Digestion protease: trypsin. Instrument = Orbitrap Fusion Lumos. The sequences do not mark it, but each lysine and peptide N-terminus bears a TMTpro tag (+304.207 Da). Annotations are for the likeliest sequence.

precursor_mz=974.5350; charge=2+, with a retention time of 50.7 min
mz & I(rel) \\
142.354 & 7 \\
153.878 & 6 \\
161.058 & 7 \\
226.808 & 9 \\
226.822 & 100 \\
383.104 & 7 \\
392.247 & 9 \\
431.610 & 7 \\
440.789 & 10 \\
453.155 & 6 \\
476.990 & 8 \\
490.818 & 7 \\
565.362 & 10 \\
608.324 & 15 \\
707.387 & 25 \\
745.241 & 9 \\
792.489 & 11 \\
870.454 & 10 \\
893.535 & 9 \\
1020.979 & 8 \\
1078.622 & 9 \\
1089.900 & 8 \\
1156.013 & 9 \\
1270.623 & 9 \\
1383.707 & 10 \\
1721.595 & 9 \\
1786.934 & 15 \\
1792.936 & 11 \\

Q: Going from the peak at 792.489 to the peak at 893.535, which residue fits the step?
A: The match is threonine (T): gap 101.046, residue mass 101.048.

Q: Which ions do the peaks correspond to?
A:
565.362  y3 +GGK
792.489  y5 +NI
893.535  y6 +T
1078.622  y8 +GQ
392.247  b1 +S
608.324  b3 +SE
707.387  b4 +V
870.454  b5 +Y
1270.623  b9
1383.707  b10 +I

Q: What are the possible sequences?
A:
* SSEVYGQTNIGGK 99%

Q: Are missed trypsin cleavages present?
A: Missed cleavages: none.